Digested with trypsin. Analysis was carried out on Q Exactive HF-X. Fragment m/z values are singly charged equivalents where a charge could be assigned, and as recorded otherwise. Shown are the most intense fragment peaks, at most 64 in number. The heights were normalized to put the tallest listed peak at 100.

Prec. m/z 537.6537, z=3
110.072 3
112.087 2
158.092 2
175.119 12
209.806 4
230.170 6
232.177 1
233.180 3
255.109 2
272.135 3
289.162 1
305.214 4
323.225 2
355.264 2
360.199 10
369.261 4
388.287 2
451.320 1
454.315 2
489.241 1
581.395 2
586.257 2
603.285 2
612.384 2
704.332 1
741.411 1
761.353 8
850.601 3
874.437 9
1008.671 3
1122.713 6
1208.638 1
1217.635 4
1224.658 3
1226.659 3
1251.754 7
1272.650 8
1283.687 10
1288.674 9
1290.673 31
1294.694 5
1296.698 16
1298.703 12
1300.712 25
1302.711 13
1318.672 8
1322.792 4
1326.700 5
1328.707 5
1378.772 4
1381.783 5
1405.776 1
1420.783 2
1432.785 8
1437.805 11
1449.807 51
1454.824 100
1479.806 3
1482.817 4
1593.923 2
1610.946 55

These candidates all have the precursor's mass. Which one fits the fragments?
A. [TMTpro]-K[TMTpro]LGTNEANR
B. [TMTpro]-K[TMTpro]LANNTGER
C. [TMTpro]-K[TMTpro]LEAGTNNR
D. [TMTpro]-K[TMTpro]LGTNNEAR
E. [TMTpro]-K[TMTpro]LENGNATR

A = [TMTpro]-K[TMTpro]LGTNEANR.

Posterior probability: 0.99
Fragment annotation: 1610.946 parent, 175.119 y1, 360.199 y3, 874.437 y8, 761.353 y7, 1251.754 b6, 1122.713 b5, 369.261 b1^2, 1322.792 b7, 305.214 whole tag, 1008.671 b4, 850.601 b2, 272.135 y2-NH3, 603.285 y5, 112.087 imm. R-NH3, 158.092 y1-NH3, 586.257 y5-NH3, 454.315 b3^2, 289.162 y2, 704.332 y6, 489.241 y4